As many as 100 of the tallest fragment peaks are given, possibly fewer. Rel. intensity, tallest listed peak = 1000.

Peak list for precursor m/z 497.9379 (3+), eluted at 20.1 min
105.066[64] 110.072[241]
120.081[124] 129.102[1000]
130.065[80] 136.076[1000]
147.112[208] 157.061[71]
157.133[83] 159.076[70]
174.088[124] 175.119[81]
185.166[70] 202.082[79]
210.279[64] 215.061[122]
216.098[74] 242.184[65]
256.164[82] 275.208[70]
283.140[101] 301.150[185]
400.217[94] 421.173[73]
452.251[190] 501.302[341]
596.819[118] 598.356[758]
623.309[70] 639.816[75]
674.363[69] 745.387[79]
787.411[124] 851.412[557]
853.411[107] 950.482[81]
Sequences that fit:
- NSVIKVPMM[+15.9949]NSKK	75%
- NSVIKVPM[+15.9949]MNSKK	25%
The fragments leave the site open.
Source protein: Plasma protease C1 inhibitor (SERPING1, P05155)
Taxon: Homo sapiens
Measured neutral mass: 1490.792 Da
Fragment assignments, assuming the first: y1-H2O = 129.102, y7 = 851.412, y1 = 147.112, b3 = 301.150, a2 = 174.088, y7-CH4SO = 787.411, b3-H2O = 283.140, y8 = 950.482, b2 = 202.082, y2 = 275.208

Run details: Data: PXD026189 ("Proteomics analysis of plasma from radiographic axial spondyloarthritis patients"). Derived from Homo sapiens. Experimental condition: material: depleted plasma; treatment: adalimumab; clinical group: axial spondyloarthritis, non-responder. The proteins had been digested by trypsin. Which instrument? Q Exactive HF.